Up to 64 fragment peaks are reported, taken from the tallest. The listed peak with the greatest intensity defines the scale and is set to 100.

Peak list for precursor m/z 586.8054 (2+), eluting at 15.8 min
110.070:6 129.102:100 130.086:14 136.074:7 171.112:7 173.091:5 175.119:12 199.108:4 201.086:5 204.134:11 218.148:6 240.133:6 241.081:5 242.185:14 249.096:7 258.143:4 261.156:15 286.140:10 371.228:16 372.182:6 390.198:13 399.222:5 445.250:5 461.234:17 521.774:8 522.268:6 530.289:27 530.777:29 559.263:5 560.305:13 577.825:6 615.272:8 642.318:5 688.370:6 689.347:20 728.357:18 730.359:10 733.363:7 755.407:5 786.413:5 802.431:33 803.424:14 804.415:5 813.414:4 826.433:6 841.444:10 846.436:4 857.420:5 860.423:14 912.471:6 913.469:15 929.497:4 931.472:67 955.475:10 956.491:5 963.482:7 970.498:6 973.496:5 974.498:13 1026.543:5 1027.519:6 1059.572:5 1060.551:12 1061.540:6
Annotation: 171.112 is a2; 175.119 is y1; 199.108 is b2; 258.143 is a3; 286.140 is b3; 445.250 is y4; 615.272 is b6; 728.357 is b7; 786.413 is y7; 956.491 is y9-18; 974.498 is y9; 1027.519 is y10-18
Candidates, best first:
* (+26)-TASTNNIAQAR (less likely, 35%)
Neutral mass: 1171.596 Da

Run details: The peptides result from digestion with trypsin. Tandem mass spectra were obtained on Orbitrap Fusion Lumos by means of HCD fragmentation.